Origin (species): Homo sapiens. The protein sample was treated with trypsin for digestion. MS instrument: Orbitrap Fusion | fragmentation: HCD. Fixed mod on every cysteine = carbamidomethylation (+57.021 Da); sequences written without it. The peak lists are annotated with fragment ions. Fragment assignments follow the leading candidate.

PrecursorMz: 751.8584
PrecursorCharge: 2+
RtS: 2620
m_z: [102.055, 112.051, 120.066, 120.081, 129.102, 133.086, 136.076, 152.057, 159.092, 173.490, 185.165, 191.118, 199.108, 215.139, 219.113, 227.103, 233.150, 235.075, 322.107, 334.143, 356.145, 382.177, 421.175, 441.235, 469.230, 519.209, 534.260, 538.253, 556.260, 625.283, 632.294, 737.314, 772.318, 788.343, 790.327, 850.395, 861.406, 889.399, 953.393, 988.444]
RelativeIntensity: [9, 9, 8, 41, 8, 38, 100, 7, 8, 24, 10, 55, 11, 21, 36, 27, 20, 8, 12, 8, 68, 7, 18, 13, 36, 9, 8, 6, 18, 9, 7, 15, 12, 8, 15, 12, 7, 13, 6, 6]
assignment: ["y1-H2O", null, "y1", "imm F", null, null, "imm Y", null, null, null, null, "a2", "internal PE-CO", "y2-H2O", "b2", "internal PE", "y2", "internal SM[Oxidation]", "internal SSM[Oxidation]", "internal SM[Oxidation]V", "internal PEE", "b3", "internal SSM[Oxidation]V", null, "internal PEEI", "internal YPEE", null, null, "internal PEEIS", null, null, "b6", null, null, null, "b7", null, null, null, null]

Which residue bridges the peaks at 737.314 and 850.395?
Measured gap 113.081 versus residue mass 113.084: a match to leucine or isoleucine (L/I).

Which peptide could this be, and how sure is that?
AFYPEEISSM[Oxidation]VLT (confidence 0.99)

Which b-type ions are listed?
b2, b3, b6 and b7.